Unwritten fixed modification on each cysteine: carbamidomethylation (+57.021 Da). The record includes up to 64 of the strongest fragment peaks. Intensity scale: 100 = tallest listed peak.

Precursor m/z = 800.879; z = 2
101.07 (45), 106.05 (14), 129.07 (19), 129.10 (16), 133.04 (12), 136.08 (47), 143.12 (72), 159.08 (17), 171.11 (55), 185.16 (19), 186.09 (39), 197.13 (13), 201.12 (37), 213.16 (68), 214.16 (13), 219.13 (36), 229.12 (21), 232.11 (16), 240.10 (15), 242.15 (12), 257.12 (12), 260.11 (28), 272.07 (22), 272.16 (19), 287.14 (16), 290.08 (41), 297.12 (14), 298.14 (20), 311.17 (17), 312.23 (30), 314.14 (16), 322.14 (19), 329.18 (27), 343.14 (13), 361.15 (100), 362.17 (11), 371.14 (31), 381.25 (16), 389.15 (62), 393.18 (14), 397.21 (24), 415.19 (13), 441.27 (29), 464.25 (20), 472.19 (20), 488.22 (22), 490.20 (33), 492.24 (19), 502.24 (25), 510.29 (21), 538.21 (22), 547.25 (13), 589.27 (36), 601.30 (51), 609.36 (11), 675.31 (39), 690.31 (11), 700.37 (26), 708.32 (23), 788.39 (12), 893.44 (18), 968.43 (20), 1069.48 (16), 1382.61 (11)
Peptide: AVTGYTDPYTGQQIS
Posterior probability: 0.99
Modified residues: none | Theoretical neutral mass: 1599.7417 Da | Bond coverage: 9 of 14 | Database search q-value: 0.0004 | Taxon: Homo sapiens | Measured neutral mass: 1599.743 Da | Cleavage: one end was not made by the enzyme
Annotated peaks: 101.07 -> Imm-Q; 106.05 -> y1; 136.08 -> Imm-Y; 143.12 -> a2; 171.11 -> b2; 201.12 -> y2-H2O; 219.13 -> y2; 272.16 -> b3; 287.14 -> internal-TGQ; 311.17 -> b4-H2O; 314.14 -> internal-GQQ; 322.14 -> internal-TGY; 329.18 -> b4; 362.17 -> internal-PYT; 415.19 -> internal-TGQQ; 464.25 -> a5; 492.24 -> b5; 547.25 -> internal-PYTGQ; 675.31 -> internal-PYTGQQ; 690.31 -> b7-H2O; 708.32 -> b7; 893.44 -> y8; 968.43 -> b9; 1069.48 -> b10

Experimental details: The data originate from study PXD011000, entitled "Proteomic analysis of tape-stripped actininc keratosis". The sample is from Homo sapiens. Conditions of this sample: material: skin stratum corneum (tape strip); clinical group: actinic keratosis lesion. Digested with trypsin. Instrument: Q Exactive (fragmentation by HCD).